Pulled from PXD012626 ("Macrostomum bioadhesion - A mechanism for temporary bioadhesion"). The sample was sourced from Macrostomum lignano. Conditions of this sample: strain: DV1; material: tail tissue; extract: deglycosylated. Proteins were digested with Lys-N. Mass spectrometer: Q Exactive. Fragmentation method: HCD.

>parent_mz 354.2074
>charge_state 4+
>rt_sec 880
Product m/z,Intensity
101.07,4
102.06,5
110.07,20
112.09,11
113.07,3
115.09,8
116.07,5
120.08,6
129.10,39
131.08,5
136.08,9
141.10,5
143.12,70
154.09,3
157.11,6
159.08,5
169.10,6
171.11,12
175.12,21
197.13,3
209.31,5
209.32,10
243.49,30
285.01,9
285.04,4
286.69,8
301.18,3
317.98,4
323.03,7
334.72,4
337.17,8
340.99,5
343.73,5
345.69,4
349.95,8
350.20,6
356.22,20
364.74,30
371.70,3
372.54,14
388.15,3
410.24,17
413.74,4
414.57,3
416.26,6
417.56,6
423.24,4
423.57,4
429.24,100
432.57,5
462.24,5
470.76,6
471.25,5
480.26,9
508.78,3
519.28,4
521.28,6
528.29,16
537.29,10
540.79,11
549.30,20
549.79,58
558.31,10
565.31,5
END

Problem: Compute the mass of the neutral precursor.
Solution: Computed: 1412.800 Da. Method: (m/z − 1.00728) × 4.

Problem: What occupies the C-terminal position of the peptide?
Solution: That is arginine (R).

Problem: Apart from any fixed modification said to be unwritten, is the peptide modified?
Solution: Negative.

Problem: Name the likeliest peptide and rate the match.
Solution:
  KGLGTNDRRLQR (confidence 0.99)

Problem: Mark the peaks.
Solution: 175.12 (y1), 416.26 (y3), 286.69 (y4++), 364.74 (y5++), 243.49 (y5+++), 558.31 (y9++), 372.54 (y9+++), 410.24 (y10+++), 429.24 (y11+++), 157.11 (y1-H2O), 413.74 (y6-NH3++), 470.76 (y7-NH3++), 521.28 (y8-NH3++), 549.30 (y9-H2O++), 549.79 (y9-NH3++), 169.10 (b2-NH3), 141.10 (b3-H2O++), 349.95 (parent-NH3++++), 131.08 (internal GT-CO), 143.12 (internal GL-CO), 159.08 (internal GT), 171.11 (internal GL), 388.15 (internal GTND), 101.07 (Imm-Q), 112.09 (Imm-R-NH3), 350.20 (parent-NH3++++ isotope)